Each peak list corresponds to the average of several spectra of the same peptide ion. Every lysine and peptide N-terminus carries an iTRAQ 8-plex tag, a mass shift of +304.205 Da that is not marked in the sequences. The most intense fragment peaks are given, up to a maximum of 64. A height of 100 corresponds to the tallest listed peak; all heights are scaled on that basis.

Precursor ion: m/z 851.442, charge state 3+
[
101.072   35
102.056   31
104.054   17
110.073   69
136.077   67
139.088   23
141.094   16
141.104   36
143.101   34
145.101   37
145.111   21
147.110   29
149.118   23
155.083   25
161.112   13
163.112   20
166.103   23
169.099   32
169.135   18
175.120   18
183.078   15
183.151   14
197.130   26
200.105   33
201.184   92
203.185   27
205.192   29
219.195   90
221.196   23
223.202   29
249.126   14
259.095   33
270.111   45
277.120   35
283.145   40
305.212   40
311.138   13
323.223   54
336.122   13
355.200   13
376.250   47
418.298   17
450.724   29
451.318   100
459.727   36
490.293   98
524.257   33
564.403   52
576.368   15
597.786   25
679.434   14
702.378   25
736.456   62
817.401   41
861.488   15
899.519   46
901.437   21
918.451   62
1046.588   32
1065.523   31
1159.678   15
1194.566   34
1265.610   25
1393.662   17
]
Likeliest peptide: ANPDDTFEAQLFYGDLK (prob. 0.99)
Modified residues: only the fixed ones
Theoretical neutral mass: 2551.3056 Da
Intensity explained: 41%
Cleavages seen: 15 of 16
Source protein: Uncharacterized oxidoreductase YhhX (yhhX, P46853)
Location: 204-220
Organism: Escherichia coli
Annotation: 451.318 (y1); 490.293 (b2); 136.077 (Y immonium); 918.451 (b6); 736.456 (y4); 564.403 (y2); 376.250 (b1); 899.519 (y5); 817.401 (b5); 305.212 (intact tag); 101.072 (Q immonium); 1194.566 (b8); 1046.588 (y6); 102.056 (E immonium); 1065.523 (b7); 702.378 (b4); 1265.610 (b9); 1393.662 (b10); 1159.678 (y7); 679.434 (y3); 336.122 (internal YGD)

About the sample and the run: The sample analysed here came from Escherichia coli. Note that fragmentation was by HCD.